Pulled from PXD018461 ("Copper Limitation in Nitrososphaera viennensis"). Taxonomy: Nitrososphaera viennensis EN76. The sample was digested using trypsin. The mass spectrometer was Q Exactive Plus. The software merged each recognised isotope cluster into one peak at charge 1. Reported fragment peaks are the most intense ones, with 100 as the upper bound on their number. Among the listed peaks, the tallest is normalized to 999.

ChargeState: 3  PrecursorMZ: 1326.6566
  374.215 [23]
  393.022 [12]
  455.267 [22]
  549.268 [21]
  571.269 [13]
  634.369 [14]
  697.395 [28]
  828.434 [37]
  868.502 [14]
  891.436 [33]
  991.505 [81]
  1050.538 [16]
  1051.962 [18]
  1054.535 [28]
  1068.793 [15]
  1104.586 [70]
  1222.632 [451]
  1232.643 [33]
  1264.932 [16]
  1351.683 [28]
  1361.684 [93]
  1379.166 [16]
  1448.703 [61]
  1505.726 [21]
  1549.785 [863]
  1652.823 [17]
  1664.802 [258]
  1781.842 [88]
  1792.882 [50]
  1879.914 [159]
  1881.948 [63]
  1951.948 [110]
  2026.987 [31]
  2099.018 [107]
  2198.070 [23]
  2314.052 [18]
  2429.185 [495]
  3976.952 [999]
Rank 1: LANRIEMYLQESGFEVAFSKDPTEPASWFFIQAR - high, 99%
Elemental formula: C183H269N45O53S
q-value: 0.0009
Species: Nitrososphaera viennensis
Order not shown by the fragments: L1-R4, I5-E6, V16-A17, P22-T23, P25-A26, S27-F29, F30-I31, Q32-R34
Matched peaks: {"y3": 374.215, "b4": 455.267, "y5": 634.369, "b6": 697.395, "b7": 828.434, "b15²⁺": 891.436, "b8": 991.505, "y8": 1054.535, "b9": 1104.586, "y10": 1222.632, "b10": 1232.643, "y11": 1351.683, "b11": 1361.684, "b12": 1448.703, "b13": 1505.726, "y13": 1549.785, "b14": 1652.823, "y14": 1664.802, "b15": 1781.842, "y15": 1792.882, "y16": 1879.914, "b17": 1951.948, "y17": 2026.987, "b18": 2099.018, "b21": 2429.185}